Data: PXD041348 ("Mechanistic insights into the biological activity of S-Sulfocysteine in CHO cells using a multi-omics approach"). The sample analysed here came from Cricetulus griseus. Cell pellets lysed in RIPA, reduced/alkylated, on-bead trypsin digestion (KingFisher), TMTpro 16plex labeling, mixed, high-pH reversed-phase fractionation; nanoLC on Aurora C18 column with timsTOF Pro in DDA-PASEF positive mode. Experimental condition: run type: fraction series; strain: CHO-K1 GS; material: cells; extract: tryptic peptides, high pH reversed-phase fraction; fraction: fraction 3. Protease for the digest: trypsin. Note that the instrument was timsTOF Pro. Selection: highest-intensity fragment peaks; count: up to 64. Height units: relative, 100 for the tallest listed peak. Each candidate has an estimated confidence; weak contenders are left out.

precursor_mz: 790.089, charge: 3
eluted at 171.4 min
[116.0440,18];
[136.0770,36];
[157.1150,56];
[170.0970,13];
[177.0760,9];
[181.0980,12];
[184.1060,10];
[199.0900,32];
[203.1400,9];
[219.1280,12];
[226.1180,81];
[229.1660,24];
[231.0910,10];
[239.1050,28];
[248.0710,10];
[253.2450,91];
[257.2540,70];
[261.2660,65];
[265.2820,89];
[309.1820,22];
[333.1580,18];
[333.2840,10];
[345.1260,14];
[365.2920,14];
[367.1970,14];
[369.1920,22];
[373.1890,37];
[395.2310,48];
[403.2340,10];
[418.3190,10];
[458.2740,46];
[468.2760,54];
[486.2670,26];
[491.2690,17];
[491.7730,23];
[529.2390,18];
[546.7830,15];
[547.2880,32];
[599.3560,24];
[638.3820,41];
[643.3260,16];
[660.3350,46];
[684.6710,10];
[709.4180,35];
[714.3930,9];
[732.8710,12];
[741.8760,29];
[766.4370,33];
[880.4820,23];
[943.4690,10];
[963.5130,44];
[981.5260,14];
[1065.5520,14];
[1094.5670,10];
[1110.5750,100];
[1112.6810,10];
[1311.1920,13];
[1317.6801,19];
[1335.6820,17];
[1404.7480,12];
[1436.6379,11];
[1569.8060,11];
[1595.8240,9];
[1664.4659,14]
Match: [TMTpro]-LGYAGNTEPQFIIPSC[Carbamidomethyl]IAI, 99%
Mods: a TMTpro tag on the N-terminus and carbamidomethylation on C16
Molecular formula: C102[13C]7H171N23[15N]2O31S
Share of listed intensity explained: 31%
Bond coverage: 10 of 18
Precursor neutral mass: 2367.245 Da
Termini: one end was not made by the enzyme
Ion assignments: [(136.08, "Y immonium"), (203.14, "y(2)"), (373.19, "internal PQF"), (486.27, "internal PQFI"), (529.24, "internal PSC[Carbamidomethyl]IA"), (599.36, "internal PQFII"), (638.38, "b(3)"), (660.34, "y(6)"), (709.42, "b(4)"), (766.44, "b(5)"), (880.48, "b(6)"), (963.51, "b(7)-H2O"), (981.53, "b(7)"), (1110.58, "b(8)"), (1317.68, "b(10)-H2O"), (1335.68, "b(10)"), (1595.82, "b(12)")]